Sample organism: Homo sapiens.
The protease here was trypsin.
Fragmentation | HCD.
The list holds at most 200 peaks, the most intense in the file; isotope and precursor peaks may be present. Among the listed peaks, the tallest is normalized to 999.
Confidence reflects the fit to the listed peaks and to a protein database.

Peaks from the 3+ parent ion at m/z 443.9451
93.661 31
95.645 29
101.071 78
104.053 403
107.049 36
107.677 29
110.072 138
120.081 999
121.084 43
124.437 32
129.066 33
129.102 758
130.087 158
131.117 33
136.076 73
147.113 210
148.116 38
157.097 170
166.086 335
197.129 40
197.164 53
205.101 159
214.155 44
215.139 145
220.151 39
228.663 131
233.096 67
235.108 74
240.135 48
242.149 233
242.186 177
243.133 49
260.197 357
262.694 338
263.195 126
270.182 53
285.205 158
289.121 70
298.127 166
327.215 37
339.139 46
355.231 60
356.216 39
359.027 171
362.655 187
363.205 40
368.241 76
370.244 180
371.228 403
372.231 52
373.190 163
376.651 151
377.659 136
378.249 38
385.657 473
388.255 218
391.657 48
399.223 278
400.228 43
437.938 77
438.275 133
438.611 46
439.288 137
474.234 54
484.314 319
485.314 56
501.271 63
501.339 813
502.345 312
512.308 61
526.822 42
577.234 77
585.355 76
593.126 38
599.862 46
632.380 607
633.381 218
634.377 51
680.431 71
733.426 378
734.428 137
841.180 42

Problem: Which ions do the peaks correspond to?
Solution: 147.113 = y1, 260.197 = y2, 388.255 = y3, 501.339 = y4, 632.380 = y5, 733.426 = y6, 242.186 = b2, 371.228 = b3, 484.314 = b4, 129.102 = y1-H2O, 130.087 = y1-NH3, 370.244 = y3-H2O, 599.862 = y10-H2O++, 680.431 = b6-H2O, 437.938 = parent-H2O+++, 355.231 = int. LQL, 356.216 = int. ELL, 373.190 = int. MLQ, 474.234 = int. TMLQ, 101.071 = imm Q, 104.053 = imm M, 148.116 = y1 M+1, 372.231 = b3 M+1, 485.314 = b4 M+1, 502.345 = y4 M+1, 633.381 = y5 M+1, 734.428 = y6 M+1

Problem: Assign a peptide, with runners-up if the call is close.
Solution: LKELLTMLQLK
How sure: near certain, 99%
Not ruled out: none close

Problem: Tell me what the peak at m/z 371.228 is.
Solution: The m/z 371.228 peak is b3, meaning the first 3 residues (LKE), charge 1+.

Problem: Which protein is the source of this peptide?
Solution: Nesprin-3 (SYNE3, Q6ZMZ3), residues 492 to 502.

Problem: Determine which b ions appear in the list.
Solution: b2, b3 and b4.